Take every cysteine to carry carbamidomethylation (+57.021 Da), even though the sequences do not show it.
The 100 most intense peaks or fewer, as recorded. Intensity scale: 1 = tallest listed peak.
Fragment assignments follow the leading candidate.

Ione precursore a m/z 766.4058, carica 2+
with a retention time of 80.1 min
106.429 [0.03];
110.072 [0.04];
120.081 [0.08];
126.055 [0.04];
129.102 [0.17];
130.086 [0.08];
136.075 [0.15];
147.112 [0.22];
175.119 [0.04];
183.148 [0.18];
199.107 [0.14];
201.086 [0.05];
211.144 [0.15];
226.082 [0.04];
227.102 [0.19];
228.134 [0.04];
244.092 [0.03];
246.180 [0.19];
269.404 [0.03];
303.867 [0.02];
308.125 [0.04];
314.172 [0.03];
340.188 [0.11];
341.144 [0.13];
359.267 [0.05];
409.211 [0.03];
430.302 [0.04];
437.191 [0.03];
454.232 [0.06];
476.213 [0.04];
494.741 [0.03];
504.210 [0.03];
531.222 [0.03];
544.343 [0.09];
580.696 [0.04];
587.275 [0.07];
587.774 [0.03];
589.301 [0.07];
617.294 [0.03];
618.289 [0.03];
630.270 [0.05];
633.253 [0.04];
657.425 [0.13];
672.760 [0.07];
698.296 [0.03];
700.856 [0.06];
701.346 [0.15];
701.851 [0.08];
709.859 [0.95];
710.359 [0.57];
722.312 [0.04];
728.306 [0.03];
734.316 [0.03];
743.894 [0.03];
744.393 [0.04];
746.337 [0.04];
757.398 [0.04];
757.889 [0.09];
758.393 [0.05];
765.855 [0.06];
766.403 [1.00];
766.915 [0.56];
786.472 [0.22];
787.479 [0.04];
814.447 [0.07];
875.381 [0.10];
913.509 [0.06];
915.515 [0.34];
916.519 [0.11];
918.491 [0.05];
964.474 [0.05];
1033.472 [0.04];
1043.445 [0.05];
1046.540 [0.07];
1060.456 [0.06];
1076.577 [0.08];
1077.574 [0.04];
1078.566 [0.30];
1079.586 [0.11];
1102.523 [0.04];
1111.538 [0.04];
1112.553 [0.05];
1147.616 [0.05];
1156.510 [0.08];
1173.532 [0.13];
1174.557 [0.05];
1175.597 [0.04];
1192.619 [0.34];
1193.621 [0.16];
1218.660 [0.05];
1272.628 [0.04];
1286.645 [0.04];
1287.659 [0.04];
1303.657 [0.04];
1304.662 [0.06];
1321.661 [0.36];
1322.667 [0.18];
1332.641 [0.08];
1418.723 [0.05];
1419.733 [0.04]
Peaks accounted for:
ion	m/z
y1 +K	147.112
y2 +V	246.180
y3 +L	359.267
y4 +A	430.302
y5 +N	544.343
y6 +L	657.425
y7 +E	786.472
y8 +E	915.515
y9 +Y	1078.566
y10 +N	1192.619
y11 +E	1321.661
y12 +P	1418.723
y12++	709.859
b2 +LP	211.144
b3 +E	340.188
b4 +N	454.232
b5 +Y	617.294
b6 +E	746.337
b7 +E	875.381
b9 +LN	1102.523
b10 +A	1173.532
b11 +L	1286.645
y1-H2O	129.102
y1-NH3	130.086
y10-NH3	1175.597
y11-H2O	1303.657
y11-NH3	1304.662
y12-H2O++	700.856
y12-NH3++	701.346
b10-NH3	1156.510
a2	183.148
a5	589.301
precursor-H2O++	757.398
precursor-NH3++	757.889
precursor++	766.403
internal-PE-CO	199.107
internal-EN-H2O	226.082
internal-PE	227.102
internal-LN	228.134
internal-EN	244.092
internal-PEN	341.144
internal-PENY	504.210
internal-PENYE	633.253
imm Y	136.075
y12-NH3++ M+1	701.851
y12++ M+1	710.359
precursor-NH3++ M+1	758.393
y7 M+1	787.479
y8 M+1	916.519
y10 M+1	1193.621
b11 M+1	1287.659
y11 M+1	1322.667
y12 M+1	1419.733
Interpretation: LPENYEELNALVK (prob. 0.99)
Elemental formula: C69H110N16O23
Share of listed intensity explained: 75%
Bonds covered: 12 of 12
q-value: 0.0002
Measured neutral mass: 1530.797 Da

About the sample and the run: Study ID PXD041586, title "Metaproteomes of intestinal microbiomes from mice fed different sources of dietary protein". Recorded for this sample: strain: C57BL/6J; material: feces; treatment: 20% casein protein diet. Proteolysis: trypsin. Peptides were fragmented with HCD and the spectra were recorded on Q Exactive HF.